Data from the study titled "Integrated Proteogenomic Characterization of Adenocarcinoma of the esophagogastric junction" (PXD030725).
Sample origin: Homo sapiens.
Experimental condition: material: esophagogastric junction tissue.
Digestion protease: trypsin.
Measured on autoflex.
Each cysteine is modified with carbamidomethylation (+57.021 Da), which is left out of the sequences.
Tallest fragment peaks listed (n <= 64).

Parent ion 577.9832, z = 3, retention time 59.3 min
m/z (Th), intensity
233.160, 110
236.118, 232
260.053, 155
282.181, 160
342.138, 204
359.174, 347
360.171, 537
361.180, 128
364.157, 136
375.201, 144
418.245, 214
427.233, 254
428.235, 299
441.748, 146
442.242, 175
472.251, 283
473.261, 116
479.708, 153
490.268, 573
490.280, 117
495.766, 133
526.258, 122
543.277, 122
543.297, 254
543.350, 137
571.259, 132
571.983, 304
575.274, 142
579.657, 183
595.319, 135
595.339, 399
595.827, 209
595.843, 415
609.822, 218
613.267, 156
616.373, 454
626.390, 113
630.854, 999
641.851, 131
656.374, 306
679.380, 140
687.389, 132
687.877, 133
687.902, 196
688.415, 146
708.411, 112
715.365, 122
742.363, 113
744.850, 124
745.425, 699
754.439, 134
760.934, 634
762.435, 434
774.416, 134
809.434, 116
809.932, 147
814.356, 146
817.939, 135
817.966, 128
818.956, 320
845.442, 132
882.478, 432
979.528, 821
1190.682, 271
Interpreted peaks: 616.373 is y5; 745.425 is y6; 882.478 is y7; 441.748 is y7++; 979.528 is y8; 490.268 is y8++; 595.339 is y10++; 630.854 is y11++; 687.389 is y12++; 760.934 is y13++; 817.966 is y14++; 359.174 is b3; 472.251 is b4; 543.297 is b5; 809.434 is y14-NH3++; 526.258 is b5-NH3; 571.983 is precursor-H2O+++; 282.181 is internal-LAP; 375.201 is internal-NFL; 595.843 is y10++ isotope; 809.932 is y14-NH3++ isotope
ID: PNFLAPLPHEVTQLR
Certainty: near certain, 99%
Modifications: none
Molecular formula: C80H126N22O21
Calculated monoisotopic mass: 1730.9468 Da
Precursor mass error: -11.0 ppm
Intensity explained: 50%
Backbone bonds with an ion: 9 of 14
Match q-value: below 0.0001
Source protein: SH3 and PX domain-containing protein 2B (SH3PXD2B, A1X283)
Protein positions: 434-448
Species: Homo sapiens
Neutral mass: 1730.928 Da
Residues whose order the peaks leave open: P6-L7, V11-R15